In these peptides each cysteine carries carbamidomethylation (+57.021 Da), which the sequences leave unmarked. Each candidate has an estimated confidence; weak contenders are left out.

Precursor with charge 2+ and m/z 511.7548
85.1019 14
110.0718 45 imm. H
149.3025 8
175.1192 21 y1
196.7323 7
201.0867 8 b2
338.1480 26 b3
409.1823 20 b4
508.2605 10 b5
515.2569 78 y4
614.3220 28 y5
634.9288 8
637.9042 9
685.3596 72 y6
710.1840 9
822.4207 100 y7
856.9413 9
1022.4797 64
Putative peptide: AEHAVPQDR, confident, 99%
Formula: C42H67N15O15; Calculated mass: 1021.4941 Da; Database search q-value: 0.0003; Species: Pseudomonas aeruginosa; Residues the ladder does not order: A1-E2, P6-D8

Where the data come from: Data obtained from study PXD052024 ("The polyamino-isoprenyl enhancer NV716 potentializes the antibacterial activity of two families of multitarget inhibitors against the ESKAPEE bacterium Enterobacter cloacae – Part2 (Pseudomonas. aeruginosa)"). Sample: Pseudomonas aeruginosa BWHPSA046. The digesting enzyme was trypsin. Tandem mass spectra were obtained on Q Exactive Plus. Fragment m/z values are singly charged equivalents where a charge could be assigned, and as recorded otherwise.